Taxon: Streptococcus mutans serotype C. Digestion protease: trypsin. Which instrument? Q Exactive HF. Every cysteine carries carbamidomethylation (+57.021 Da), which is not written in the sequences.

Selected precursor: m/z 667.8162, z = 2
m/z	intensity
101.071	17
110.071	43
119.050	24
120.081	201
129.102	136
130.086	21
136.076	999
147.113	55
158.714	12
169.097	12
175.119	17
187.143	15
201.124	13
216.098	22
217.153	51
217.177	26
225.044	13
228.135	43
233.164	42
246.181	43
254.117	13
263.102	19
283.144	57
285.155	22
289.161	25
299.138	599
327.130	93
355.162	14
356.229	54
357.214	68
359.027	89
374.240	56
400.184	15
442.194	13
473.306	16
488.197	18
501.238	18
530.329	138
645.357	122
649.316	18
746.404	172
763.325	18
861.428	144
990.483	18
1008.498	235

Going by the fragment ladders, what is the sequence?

The precursor ion at m/z 667.8162 carries charge 2+, so its neutral mass is 1333.618 Da.

y series, C-terminal end first, starting from the mass of water plus a proton (19.018):
y1 147.113: +128.095 = K
y2 246.181: +99.068 = V
y3 374.240: +128.059 = Q
y4 473.306: +99.066 = V
y5 530.329: +57.023 = G
y6 645.357: +115.028 = a gap consistent with D
y7 746.404: +101.047 = T
y8 861.428: +115.024 = D
y9 1008.498: +147.070 = F
Interval from the last y ion to the full peptide (MH+): 326.13 = a gap consistent with Y + Y

Putting the steps together: [326.13 Da]FDT[115.028 Da]GVQVK. This is not a full sequence.

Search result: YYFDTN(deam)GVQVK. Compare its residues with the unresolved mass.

YY weighs 326.127, for the gap of 326.13.
N(deam) weighs 115.027, for the gap of 115.028.
Its calculated mass is 1333.619 Da, and the precursor gives 1333.618.

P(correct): 99%
Identified fragments: 136.076 = imm. Y | 299.138 = a2+ | 1008.498 = y9+ | 120.081 = imm. F | 746.404 = y7+ | 861.428 = y8+ | 530.329 = y5+ | 129.102 = y1-H2O+ | 645.357 = y6+ | 327.130 = b2+ | 357.214 = y3-NH3+ | 374.240 = y3+ | 147.113 = y1+ | 356.229 = y3-H2O+ | 246.181 = y2+ | 228.135 = VQ internal | 285.155 = GVQ internal | 130.086 = y1-NH3+ | 263.102 = FD internal | 990.483 = y9-H2O+ | 101.071 = imm. Q | 473.306 = y4+ | 400.184 = N(deam)GVQ internal